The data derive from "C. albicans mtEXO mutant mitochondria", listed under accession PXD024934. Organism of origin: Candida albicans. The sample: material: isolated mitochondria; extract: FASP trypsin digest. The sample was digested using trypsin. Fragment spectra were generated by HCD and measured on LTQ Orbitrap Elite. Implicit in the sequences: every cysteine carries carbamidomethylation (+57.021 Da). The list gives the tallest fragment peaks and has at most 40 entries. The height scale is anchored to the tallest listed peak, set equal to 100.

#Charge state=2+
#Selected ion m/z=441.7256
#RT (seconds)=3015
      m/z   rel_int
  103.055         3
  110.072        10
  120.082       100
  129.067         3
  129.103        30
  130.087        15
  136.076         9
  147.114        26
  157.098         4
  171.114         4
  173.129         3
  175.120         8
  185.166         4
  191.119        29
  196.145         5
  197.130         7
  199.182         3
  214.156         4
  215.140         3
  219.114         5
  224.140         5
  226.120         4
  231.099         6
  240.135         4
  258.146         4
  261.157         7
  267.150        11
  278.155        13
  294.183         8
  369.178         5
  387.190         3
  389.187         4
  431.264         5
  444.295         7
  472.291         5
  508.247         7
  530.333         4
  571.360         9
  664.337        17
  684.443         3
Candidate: AFGVTEMK - 0.99
Theoretical neutral mass: 881.4317 Da
Precursor mass error: +5.6 ppm
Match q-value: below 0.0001
From protein: Hgt19p (HGT19, Q5A7L9)
Organism: Candida albicans
Observed mass: 881.437 Da
Stretches of unproven order: A1-F2, G3-V4, T5-E6
What each peak is: 147.114 y1, 278.155 y2, 508.247 y4, 664.337 y6, 219.114 b2, 129.103 y1-18, 130.087 y1-17, 389.187 y3-18, 191.119 a2, 157.098 GV internal, 231.099 TE internal, 240.135 GVT-18 internal, 258.146 GVT internal, 387.190 GVTE internal, 120.082 immonium F